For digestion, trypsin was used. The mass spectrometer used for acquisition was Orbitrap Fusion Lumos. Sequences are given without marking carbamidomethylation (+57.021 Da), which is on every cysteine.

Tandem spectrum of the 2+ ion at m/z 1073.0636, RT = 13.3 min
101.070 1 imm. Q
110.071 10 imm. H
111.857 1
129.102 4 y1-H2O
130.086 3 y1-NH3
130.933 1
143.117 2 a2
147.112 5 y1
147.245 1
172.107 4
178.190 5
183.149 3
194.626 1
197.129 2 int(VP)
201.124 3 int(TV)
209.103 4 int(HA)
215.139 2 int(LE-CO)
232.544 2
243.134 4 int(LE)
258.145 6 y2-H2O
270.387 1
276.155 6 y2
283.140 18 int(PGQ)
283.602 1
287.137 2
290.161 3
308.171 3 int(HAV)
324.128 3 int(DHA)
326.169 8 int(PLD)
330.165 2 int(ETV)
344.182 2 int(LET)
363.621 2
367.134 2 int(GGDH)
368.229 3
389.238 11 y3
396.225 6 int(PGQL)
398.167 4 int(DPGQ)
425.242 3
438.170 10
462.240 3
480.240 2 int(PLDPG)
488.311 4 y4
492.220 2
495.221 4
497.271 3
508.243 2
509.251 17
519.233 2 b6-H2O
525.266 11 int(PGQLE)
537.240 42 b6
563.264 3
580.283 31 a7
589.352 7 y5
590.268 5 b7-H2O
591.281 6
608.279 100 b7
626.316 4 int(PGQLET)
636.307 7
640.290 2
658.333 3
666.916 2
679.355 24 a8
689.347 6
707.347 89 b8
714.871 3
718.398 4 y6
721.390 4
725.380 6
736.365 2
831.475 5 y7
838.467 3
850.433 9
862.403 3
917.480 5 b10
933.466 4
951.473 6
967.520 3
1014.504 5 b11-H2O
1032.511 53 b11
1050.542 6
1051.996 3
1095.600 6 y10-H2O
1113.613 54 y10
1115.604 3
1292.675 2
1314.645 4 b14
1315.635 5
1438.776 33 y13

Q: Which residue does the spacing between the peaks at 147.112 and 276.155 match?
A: It works out to 129.043, which fits glutamate (E) (residue mass 129.043).

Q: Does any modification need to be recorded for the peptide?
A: No, nothing to report.

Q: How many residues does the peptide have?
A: 21 amino acid residues.

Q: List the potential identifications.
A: AVGGDHAVPLDPGQLETVLEK (confidence 99%)

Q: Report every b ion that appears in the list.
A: b6, b7, b8, b10, b11 and b14.

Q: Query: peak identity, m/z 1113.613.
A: m/z 1113.613 is identified as y10, representing the last 10 residues (PGQLETVLEK), charge 1+.

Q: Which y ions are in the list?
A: y1, y2, y3, y4, y5, y6, y7, y10 and y13.